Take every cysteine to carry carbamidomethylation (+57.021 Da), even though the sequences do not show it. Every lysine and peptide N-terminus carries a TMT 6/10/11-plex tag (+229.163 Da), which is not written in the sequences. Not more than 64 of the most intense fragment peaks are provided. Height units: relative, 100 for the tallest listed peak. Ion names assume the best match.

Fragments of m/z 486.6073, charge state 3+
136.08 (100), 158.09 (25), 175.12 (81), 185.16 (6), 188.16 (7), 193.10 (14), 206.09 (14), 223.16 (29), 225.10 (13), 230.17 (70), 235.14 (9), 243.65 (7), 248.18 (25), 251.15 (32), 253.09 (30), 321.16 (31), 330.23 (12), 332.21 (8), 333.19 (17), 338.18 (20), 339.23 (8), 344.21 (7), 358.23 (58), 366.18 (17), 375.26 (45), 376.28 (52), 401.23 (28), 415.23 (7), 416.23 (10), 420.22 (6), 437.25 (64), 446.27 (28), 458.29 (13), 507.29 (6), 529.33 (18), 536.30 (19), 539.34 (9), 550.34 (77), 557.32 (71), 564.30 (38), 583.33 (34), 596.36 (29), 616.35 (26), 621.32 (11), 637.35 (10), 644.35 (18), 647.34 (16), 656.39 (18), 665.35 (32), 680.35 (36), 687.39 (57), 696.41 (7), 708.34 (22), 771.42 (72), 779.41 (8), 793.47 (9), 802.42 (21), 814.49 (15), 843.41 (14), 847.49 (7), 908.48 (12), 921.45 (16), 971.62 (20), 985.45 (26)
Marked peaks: y1 +R = 175.12 | y3 +SA = 333.19 | y4 +I = 446.27 | y5 +H = 583.33 | y6 +L = 696.41 | y7 +P = 793.47 | b1 +N = 344.21 | b2 +G = 401.23 | b3 +Y = 564.30 | b4 +T = 665.35 | y1-NH3 = 158.09 | b4-H2O = 647.34 | a3 = 536.30 | a4 = 637.35 | internal HIS = 338.18 | immonium Y = 136.08 | cleaved tag = 230.17
Sequences that fit:
1) NGYTPLHISAR	confident, 99%
Modifications: only the fixed ones; Elemental formula: C62[13C]4H105N18[15N]O18; Bonds covered: 9 of 10; Precursor neutral mass: 1456.800 Da; Cleavage: one end was not made by the enzyme

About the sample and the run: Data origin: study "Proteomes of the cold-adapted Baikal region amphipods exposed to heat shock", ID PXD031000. Sample conditions: organism: Eulimnogammarus cyaneus; material: whole body; mixed conditions: heat shock (24.6 °C, 24 h), control 6 °C before and after exposition, pooled reference. Protease for the digest: trypsin. What were the spectra measured on? Q Exactive. Fragment peaks have been charge-reduced to 1+ wherever their charge could be determined.